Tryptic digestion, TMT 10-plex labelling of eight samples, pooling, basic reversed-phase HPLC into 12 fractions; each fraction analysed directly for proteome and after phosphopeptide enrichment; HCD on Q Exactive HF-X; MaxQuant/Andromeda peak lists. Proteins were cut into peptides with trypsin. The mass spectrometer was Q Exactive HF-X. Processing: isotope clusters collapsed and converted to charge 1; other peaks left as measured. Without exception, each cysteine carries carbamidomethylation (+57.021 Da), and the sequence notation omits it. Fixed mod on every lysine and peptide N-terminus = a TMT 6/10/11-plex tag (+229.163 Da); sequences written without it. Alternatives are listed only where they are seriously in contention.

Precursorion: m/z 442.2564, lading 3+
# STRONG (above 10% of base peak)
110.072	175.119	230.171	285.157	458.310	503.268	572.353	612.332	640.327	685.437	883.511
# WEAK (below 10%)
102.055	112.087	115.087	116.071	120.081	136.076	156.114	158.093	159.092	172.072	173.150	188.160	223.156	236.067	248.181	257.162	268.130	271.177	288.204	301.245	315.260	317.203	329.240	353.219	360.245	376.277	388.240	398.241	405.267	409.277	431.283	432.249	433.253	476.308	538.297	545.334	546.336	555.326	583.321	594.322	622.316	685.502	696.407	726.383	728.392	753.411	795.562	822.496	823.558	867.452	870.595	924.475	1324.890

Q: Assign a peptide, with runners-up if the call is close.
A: SADHLNGLLR - high

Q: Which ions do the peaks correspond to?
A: 175.119 is y1; 288.204 is y2; 458.310 is y4; 572.353 is y5; 685.437 is y6; 822.496 is y7; 317.203 is b1; 388.240 is b2; 503.268 is b3; 640.327 is b4; 753.411 is b5; 867.452 is b6; 924.475 is b7; 158.093 is y1-NH3; 271.177 is y2-NH3; 555.326 is y5-NH3; 622.316 is b4-H2O; 360.245 is a2; 612.332 is a4; 172.072 is NG internal; 285.157 is LNG internal; 398.241 is LNGL internal; 110.072 is Imm-H; 112.087 is Imm-R-NH3; 230.171 is whole tag

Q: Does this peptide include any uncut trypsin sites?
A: None.

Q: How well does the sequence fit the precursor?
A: The mass error is +0.9 ppm, as the calculated m/z is 442.2560.